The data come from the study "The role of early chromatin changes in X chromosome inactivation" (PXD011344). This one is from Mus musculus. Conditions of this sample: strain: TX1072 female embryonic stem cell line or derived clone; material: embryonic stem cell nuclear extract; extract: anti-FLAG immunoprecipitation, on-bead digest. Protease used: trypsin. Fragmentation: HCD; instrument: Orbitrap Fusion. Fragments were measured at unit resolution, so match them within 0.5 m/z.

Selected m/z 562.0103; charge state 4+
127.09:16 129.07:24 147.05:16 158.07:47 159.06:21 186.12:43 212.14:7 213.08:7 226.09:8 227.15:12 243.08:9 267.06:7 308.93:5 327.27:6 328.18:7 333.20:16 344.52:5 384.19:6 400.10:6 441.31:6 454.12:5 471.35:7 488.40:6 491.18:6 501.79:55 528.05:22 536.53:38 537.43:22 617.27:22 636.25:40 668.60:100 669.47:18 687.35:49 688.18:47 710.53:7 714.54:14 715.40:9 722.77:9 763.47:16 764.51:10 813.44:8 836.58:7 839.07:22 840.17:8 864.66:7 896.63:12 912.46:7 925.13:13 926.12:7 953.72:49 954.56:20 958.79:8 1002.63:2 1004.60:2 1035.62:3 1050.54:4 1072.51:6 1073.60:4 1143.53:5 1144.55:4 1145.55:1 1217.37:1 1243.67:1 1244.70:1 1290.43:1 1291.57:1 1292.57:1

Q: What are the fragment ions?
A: y1 +K 147.05, y2 +W 333.20, y4(2+) +PW 308.93, y5 +F 763.47, y11 1292.57, y15(2+) 839.07, y16(2+) +D 896.63, y17(2+) +G 925.13, y17(3+) 617.27, y18(2+) +G 953.72, y18(3+) 636.25, y19(3+) +P 668.60, y20(3+) +G 687.35, b2 +NA 186.12, b3 +G 243.08, b6 +PGG 454.12, y1-H2O 129.07, b3-NH3 226.09, a2 158.07, y5 iso1 764.51

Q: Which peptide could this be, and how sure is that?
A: NAGPGGDGGNRGGKGDDFPWWK, near certain, 99%

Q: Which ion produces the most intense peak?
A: The ion at m/z 668.60 is y19(3+), corresponding to the last 19 residues (PGGDGGNRGGKGDDFPWWK), charge 3+.

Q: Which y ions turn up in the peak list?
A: y1, y2, y4, y5, y11, y15, y16, y17, y18, y19 and y20.

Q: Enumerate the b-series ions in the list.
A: b2, b3 and b6.

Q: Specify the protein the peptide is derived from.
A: Mitochondrial inner membrane m-AAA protease component AFG3L1 (Afg3l1, Q920A7), residues 104 to 125.